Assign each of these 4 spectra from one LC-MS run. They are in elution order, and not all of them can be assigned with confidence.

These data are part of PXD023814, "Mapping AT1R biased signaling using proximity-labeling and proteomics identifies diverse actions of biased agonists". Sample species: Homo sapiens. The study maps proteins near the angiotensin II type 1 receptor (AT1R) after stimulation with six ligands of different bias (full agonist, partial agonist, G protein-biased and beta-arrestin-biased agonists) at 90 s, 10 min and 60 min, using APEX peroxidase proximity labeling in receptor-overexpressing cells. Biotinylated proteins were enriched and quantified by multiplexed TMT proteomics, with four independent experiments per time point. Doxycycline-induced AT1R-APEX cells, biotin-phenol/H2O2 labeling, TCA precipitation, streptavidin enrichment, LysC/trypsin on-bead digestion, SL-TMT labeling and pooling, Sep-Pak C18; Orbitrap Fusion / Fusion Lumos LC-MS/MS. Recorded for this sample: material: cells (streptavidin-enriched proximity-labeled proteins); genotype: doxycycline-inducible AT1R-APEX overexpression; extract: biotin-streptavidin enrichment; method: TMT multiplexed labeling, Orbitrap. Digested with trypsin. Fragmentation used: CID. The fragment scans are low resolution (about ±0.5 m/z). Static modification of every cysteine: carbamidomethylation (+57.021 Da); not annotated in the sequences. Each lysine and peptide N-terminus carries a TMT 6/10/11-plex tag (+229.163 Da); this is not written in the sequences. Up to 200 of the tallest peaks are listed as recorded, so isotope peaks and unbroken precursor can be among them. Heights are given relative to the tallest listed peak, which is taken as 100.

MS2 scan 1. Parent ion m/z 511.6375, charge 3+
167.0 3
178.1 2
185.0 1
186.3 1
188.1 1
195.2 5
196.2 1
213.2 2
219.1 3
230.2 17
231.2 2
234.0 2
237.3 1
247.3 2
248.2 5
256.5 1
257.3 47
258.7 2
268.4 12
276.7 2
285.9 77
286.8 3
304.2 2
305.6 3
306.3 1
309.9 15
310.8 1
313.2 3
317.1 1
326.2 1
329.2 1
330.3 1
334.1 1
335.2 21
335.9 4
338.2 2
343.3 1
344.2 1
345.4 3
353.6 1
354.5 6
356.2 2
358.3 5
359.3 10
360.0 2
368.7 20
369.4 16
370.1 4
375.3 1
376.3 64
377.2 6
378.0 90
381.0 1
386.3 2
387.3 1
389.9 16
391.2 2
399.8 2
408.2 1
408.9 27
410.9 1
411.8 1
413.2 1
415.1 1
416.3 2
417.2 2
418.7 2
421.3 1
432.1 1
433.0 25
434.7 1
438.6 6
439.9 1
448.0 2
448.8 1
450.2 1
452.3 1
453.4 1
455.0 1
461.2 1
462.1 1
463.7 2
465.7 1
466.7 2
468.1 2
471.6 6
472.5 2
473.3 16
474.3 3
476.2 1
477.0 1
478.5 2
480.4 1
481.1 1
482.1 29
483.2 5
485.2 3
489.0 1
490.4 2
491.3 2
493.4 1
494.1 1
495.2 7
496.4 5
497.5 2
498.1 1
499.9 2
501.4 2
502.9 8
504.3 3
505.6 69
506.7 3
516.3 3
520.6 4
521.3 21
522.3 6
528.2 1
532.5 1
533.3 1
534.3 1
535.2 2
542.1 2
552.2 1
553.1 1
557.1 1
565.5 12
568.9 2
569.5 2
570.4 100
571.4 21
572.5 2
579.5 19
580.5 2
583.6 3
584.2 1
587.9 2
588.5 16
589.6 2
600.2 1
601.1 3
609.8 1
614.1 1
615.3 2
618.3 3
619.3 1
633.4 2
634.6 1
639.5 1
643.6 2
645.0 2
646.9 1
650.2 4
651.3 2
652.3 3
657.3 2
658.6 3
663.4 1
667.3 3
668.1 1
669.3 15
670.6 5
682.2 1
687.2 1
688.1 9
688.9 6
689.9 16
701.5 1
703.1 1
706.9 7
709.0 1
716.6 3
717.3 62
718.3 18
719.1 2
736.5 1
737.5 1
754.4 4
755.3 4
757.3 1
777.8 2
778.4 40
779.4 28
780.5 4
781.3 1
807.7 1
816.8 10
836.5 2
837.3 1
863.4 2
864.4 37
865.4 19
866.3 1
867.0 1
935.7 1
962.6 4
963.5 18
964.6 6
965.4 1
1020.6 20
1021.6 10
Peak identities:
ion	m/z
y1	376.3
y2(2+)	257.3
y3	570.4
y3(2+)	285.9
y4	669.3
y4(2+)	335.2
y5(2+)	408.9
y8(2+)	588.5
b2	521.3
b3	618.3
b3(2+)	309.9
b4	717.3
b5	864.4
b5(2+)	433.0
b6	963.5
b7	1020.6
b8(2+)	579.5
b2-17	504.3
b6-18(2+)	473.3
b4(2+) or y1-17	359.3
parent-18(3+)	505.6
y1 iso1	377.2
b2 iso1	522.3
y3 iso1	571.4
b3 iso1	619.3
b4 iso1	718.3
b5 iso1	865.4
b6 iso1	964.6
b7 iso1	1021.6
Plausible peptides:
#1 QYPVFVGHK (prob. 99%)
Matched intensity: 55%
Cleavages seen: 8 of 8
Protein: Semaphorin-6A (SEMA6A, Q9H2E6)
Protein positions: 37-45
Observed mass: 1531.891 Da

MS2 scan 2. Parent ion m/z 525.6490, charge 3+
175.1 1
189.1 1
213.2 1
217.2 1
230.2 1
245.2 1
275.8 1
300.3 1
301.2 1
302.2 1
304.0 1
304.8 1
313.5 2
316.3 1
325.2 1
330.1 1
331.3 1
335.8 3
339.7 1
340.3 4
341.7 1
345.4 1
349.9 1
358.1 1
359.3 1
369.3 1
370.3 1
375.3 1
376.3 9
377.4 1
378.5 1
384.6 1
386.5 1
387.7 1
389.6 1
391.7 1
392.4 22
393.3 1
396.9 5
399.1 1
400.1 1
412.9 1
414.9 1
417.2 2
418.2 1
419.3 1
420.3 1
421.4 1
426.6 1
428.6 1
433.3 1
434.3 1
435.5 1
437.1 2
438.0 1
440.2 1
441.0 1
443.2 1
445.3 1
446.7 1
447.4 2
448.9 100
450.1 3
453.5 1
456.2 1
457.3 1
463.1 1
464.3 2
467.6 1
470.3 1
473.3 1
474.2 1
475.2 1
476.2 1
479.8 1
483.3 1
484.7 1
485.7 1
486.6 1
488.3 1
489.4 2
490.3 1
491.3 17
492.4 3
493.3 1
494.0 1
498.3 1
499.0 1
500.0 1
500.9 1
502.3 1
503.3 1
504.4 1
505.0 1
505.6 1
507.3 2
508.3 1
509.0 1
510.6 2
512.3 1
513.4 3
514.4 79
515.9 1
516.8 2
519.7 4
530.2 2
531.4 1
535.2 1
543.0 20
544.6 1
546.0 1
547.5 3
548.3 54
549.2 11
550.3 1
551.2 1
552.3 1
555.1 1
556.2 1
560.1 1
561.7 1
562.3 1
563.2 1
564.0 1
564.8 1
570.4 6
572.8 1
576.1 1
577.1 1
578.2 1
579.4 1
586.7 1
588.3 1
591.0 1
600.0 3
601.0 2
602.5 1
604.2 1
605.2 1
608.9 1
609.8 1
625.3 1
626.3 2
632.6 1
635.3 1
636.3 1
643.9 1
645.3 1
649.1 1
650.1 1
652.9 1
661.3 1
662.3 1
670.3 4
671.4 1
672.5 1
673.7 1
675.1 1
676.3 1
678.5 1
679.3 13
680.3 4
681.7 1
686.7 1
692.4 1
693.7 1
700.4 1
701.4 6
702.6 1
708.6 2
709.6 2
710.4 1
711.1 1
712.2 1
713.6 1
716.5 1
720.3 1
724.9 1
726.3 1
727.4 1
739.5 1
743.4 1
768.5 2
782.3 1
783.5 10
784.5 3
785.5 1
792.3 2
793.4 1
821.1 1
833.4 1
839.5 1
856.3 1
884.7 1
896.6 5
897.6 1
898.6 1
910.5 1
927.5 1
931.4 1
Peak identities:
ion	m/z
y1	376.3
y2	491.3
y3	548.3
y4	679.3
y4(2+)	340.3
y5(2+)	396.9
b5	670.3
b5(2+)	335.8
b6	783.5
b6(2+)	392.4
b7	896.6
b7(2+)	448.9
b8(2+)	514.4
b9(2+)	543.0
y1 iso1	377.4
y2 iso1	492.4
y3 iso1	549.2
b5 iso1	671.4
y4 iso1	680.3
b6 iso1	784.5
b7 iso1	897.6
Plausible peptides:
#1 AVQAAILMGDK (prob. 99%)
Matched intensity: 75%
Cleavages seen: 6 of 10
Observed mass: 1573.925 Da

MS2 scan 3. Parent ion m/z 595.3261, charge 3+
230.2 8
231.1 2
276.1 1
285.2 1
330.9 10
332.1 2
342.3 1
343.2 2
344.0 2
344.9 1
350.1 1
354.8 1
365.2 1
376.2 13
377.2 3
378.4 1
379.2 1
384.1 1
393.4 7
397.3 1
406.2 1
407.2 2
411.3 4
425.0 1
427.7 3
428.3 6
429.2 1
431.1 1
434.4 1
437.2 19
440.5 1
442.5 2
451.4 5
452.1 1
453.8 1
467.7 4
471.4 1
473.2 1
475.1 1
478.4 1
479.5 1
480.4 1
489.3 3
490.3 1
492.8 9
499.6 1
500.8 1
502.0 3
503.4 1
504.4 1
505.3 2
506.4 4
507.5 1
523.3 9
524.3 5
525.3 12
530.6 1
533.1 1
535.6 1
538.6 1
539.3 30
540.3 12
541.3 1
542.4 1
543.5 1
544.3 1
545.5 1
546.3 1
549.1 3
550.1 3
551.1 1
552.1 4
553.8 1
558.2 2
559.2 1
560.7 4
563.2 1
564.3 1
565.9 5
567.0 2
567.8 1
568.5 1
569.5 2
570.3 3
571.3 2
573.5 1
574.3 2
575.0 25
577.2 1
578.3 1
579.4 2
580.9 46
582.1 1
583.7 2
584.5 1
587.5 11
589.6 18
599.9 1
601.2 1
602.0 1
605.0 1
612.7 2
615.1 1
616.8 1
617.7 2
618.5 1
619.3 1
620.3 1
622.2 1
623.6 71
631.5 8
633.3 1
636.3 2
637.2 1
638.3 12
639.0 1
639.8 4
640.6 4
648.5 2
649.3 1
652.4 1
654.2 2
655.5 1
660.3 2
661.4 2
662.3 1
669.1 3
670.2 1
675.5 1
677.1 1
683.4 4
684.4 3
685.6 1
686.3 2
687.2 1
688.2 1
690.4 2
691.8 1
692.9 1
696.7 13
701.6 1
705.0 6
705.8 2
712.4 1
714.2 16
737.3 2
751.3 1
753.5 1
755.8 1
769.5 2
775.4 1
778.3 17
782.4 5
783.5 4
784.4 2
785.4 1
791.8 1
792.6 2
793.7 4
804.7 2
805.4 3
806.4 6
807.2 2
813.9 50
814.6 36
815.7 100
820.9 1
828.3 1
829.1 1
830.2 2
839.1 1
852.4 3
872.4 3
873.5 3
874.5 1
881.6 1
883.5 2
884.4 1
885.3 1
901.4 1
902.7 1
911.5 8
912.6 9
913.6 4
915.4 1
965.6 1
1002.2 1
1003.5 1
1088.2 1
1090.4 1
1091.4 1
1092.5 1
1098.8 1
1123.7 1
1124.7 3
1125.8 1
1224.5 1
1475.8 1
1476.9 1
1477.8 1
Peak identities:
ion	m/z
y1	376.2
y2	539.3
y5(2+)	451.4
y6(2+)	502.0
y8(2+)	639.8
y9(2+)	696.7
b1	393.4
b2	506.4
b4	782.4
b8(2+)	623.6
b9(2+)	705.0
y6-18(2+)	492.8
parent-18(3+)	589.6
y1 iso1	377.2
b2 iso1	507.5
y2 iso1	540.3
Plausible peptides:
#1 YLYLTPQDYK + a sodium ion in place of a proton (+21.982 Da) (site open) (prob. 40%)
Observed mass: 1782.956 Da

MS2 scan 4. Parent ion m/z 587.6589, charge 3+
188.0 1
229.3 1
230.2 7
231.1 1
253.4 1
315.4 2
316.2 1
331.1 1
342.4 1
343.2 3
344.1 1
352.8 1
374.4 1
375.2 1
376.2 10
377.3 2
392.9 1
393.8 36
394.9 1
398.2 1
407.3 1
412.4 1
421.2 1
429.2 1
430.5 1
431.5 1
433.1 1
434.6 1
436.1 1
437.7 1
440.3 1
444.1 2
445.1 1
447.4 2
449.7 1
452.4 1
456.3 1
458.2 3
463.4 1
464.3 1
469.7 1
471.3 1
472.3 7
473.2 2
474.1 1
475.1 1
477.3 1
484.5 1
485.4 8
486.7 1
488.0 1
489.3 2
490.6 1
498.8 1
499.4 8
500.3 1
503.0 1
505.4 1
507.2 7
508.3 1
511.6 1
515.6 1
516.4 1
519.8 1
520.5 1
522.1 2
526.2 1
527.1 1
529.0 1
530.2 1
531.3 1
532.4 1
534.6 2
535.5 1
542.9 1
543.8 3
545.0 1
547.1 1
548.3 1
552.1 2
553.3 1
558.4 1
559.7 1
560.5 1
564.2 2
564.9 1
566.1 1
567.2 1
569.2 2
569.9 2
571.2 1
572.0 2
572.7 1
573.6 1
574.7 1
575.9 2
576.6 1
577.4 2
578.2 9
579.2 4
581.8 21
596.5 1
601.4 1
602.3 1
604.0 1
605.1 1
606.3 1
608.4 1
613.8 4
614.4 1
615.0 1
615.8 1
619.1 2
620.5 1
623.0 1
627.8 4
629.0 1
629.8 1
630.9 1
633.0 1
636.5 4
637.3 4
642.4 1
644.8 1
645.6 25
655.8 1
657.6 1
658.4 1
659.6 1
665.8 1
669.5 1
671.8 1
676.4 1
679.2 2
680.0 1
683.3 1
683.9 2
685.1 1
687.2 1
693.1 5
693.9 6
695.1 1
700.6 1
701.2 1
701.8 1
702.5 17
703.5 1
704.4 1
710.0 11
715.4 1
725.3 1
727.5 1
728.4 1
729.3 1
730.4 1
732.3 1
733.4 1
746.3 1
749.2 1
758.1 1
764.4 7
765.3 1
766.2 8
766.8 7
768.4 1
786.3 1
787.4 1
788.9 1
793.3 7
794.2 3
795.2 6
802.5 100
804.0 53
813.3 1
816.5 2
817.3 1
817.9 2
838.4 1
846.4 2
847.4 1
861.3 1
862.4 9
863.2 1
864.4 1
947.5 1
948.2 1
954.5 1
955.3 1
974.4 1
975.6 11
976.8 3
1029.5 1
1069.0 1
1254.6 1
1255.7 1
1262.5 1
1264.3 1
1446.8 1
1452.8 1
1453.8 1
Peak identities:
ion	m/z
y1	376.2
y2	507.2
y5	764.4
y6(2+)	458.2
y9(2+)	645.6
y10(2+)	710.0
b1	343.2
b2	472.3
b6(2+)	499.4
b8(2+)	578.2
b9(2+)	627.8
y2-18	489.3
y9-18(2+)	636.5
parent-18(3+)	581.8
y1 iso1	377.3
b2 iso1	473.2
y2 iso1	508.3
y5 iso1	765.3
Plausible peptides:
#1 IEFLNEASVMK, carrying a sodium ion in place of a proton (+21.982 Da) at an undetermined site (prob. 90%)
Observed mass: 1759.955 Da